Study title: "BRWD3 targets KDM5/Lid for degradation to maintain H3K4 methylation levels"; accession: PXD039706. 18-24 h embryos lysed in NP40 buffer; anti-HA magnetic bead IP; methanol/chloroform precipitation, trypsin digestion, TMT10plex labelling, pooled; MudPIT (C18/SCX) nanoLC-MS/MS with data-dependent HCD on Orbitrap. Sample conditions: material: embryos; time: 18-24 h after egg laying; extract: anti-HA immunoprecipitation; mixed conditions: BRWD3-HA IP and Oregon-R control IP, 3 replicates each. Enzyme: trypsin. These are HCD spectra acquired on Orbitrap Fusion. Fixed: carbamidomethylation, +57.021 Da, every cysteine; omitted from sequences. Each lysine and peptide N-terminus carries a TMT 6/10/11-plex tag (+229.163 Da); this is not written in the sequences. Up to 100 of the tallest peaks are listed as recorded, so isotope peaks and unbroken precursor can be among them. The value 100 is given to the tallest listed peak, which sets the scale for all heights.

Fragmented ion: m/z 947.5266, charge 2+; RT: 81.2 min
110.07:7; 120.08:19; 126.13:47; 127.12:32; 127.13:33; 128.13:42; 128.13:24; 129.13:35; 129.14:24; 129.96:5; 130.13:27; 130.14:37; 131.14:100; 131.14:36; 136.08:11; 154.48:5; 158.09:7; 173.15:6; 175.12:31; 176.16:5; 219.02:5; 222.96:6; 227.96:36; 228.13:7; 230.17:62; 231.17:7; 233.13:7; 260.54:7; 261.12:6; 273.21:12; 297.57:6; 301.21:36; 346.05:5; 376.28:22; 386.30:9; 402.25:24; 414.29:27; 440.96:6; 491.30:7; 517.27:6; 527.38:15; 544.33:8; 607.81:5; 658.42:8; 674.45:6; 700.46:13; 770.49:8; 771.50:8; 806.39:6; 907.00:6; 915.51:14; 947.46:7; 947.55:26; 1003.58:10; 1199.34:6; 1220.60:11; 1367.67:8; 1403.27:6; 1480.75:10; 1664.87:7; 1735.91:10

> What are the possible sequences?
AIIFSNQFQVDNLR
Confidence in the match: firm, 99%

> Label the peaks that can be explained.
120.08: F immonium
126.13: reporter ion
127.12: reporter ion
127.13: reporter ion
128.13: reporter ion
128.13: reporter ion
129.13: reporter ion
129.14: reporter ion
130.13: reporter ion
130.14: reporter ion
131.14: reporter ion
131.14: reporter ion
158.09: y(1)-NH3
175.12: y(1)
228.13: internal QV
230.17: intact tag
231.17: intact tag iso1
273.21: a(1)
301.21: b(1)
386.30: a(2)
402.25: y(3)
414.29: b(2)
517.27: y(4)
527.38: b(3)
674.45: b(4)
1003.58: b(7)
1220.60: y(10)
1367.67: y(11)
1480.75: y(12)

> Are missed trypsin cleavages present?
Zero.

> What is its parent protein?
LD30416p (l(2)05287, Q95RG7), residues 454 to 467.

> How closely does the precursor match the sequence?
+4.0 ppm, based on a calculated m/z of 947.5228.

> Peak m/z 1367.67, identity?
Peak at m/z 1367.67, assigned y(11): the last 11 residues (FSNQFQVDNLR), charge 1+.